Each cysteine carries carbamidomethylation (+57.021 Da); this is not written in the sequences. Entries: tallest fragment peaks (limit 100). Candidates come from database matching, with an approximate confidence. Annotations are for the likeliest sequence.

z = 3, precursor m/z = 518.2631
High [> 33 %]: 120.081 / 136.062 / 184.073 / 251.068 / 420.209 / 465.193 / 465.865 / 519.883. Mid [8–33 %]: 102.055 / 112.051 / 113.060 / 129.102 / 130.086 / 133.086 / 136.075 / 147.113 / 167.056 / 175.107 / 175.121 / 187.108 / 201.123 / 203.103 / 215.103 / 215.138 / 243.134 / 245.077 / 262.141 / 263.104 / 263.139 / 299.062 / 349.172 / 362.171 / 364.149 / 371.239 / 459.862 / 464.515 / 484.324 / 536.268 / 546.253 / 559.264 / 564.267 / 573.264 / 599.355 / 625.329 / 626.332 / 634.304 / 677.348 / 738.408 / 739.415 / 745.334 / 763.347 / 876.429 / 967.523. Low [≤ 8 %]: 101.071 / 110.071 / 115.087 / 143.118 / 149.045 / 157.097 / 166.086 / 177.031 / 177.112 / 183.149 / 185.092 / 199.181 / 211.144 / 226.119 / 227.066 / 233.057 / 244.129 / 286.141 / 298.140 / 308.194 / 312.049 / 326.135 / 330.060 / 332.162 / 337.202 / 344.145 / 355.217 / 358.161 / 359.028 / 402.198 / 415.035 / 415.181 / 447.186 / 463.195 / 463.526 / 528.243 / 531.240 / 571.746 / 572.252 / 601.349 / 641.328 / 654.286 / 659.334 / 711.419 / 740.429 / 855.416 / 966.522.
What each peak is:
mz,ion
147.113,y1
262.141,y2
349.172,y3
420.209,y4
634.304,y6
763.347,y7
876.429,y8
203.103,b2
465.193,b4
564.267,b5
677.348,b6
129.102,y1-H2O
130.086,y1-NH3
244.129,y2-H2O
166.086,y3-H2O^2
402.198,y4-H2O
745.334,y7-H2O
185.092,b2-H2O
332.162,b3-H2O
447.186,b4-H2O
546.253,b5-H2O
659.334,b6-H2O
175.107,a2
536.268,a5
286.141,DVA internal
326.135,EDV-H2O internal
344.145,EDV internal
358.161,IED internal
362.171,FDV internal
364.149,TFD internal
415.181,EDVA internal
102.055,imm. E
120.081,imm. F
Ranked matches:
* TTFDVIIEDVASDK (near certain, 99%)
Modified residues: none
Chemical formula: C68H109N15O26
Calculated mass: 1551.7668 Da
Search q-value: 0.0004
Taxon: Chlorella vulgaris

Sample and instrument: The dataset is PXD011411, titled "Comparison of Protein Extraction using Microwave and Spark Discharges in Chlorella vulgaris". The biological source of the sample is Chlorella vulgaris. The sample: material: whole cells; treatment: spark discharge; extract: pellet; time: directly processed. Cleaved with trypsin. Spectra were acquired by HCD fragmentation; the instrument was Q Exactive.